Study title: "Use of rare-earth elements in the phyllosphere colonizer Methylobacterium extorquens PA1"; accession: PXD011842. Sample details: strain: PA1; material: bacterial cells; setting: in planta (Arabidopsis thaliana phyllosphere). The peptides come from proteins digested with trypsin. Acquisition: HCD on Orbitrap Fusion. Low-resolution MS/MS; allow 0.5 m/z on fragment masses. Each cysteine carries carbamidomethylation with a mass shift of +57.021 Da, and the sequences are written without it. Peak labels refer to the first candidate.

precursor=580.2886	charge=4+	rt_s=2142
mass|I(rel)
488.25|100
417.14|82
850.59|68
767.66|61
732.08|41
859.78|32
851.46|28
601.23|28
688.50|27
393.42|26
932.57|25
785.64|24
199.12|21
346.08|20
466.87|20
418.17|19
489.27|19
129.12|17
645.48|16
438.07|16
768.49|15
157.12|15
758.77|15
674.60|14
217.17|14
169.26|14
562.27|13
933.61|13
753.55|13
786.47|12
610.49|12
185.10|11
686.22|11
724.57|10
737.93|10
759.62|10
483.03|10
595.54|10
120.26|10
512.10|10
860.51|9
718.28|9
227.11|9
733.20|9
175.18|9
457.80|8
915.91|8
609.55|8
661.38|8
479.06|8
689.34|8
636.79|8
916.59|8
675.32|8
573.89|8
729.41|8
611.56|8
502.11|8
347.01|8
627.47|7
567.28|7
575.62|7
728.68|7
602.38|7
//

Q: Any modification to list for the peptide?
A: No, none to report.

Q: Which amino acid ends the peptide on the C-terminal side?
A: Residue: arginine (R).

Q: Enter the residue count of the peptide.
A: The peptide is 21 residues long.

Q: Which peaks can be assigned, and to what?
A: 175.18 -> y1; 346.08 -> y3; 417.14 -> y4; 488.25 -> y5; 601.23 -> y6; 688.50 -> y7; 502.11 -> b4; 610.49 -> b10(2+); 732.08 -> b12(2+); 767.66 -> b13(2+); 512.10 -> b13(3+); 859.78 -> b15(2+); 915.91 -> b16(2+); 157.12 -> y1-18; 227.11 -> b2-18; 850.59 -> b15-18(2+); 217.17 -> a2; 418.17 -> y4 iso1; 489.27 -> y5 iso1; 602.38 -> y6 iso1; 689.34 -> y7 iso1

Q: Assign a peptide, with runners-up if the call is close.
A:
#1 LMKEGNENFRNEAPSLAANGR, probability 0.99

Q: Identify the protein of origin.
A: Carbonic anhydrase (BK022_17445, A0A1S1NY64), residues 58 to 78; the same sequence is also encoded elsewhere (other genes: 1).

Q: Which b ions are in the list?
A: b4, b10, b12, b13, b15 and b16.

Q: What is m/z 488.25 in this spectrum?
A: m/z 488.25 represents y5, namely the last 5 residues (AANGR), charge 1+.